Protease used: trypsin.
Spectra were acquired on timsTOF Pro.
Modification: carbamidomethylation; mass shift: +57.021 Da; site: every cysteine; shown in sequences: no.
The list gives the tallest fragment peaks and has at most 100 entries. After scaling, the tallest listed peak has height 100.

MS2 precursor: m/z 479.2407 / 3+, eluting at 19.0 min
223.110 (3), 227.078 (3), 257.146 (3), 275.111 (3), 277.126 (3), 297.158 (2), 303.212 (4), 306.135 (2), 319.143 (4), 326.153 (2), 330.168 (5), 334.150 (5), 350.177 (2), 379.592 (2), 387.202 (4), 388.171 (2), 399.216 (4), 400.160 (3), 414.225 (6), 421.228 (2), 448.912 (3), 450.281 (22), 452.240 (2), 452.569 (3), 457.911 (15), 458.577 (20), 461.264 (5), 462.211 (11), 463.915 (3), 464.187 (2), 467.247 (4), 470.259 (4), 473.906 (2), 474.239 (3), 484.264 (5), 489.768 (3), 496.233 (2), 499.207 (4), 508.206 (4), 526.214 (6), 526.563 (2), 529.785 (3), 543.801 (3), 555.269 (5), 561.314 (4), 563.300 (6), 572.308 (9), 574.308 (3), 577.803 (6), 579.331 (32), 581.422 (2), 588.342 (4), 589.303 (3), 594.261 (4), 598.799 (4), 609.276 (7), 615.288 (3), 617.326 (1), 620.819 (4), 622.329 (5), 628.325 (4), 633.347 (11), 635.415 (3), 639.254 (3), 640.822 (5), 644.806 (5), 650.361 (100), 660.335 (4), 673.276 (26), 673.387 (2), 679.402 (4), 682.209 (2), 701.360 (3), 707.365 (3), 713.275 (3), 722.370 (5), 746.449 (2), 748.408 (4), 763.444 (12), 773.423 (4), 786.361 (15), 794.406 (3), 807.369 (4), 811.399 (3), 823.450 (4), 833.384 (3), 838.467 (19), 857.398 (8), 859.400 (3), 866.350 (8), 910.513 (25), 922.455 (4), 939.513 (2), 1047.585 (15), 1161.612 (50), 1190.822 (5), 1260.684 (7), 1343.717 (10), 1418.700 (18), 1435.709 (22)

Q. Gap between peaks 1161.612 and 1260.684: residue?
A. Difference 99.072, in line with valine (V) (residue mass 99.068).

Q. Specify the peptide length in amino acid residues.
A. 11 residues long.

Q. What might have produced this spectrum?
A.
  [Formyl]-M[Oxidation]VNHFIAEFKR | 85%
  something else | 15%

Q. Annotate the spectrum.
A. 303.21 [y(2)], 450.28 [y(3)], 579.33 [y(4)], 650.36 [y(5)], 763.44 [y(6)], 910.51 [y(7)], 1047.59 [y(8)], 1161.61 [y(9)], 1260.68 [y(10)], 275.11 [b(2)], 526.21 [b(4)], 673.28 [b(5)], 786.36 [b(6)], 857.40 [b(7)], 561.31 [y(4)-H2O], 572.31 [y(9)-H2O++], 622.33 [y(10)-NH3++], 462.21 [b(4)-CH4SO], 609.28 [b(5)-CH4SO], 457.91 [precursor-CH4SO+++], 1435.71 [precursor]

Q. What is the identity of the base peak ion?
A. The signal at m/z 650.361 is annotated y(5): the last 5 residues (AEFKR), charge 1+.

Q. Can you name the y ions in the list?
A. y2, y3, y4, y5, y6, y7, y8, y9 and y10.

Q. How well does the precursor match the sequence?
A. Calculated m/z: 479.2432; error: -5.2 ppm.

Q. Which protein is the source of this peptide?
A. Heat shock cognate 71 kDa protein (Hspa8, P63017), residues 237 to 247.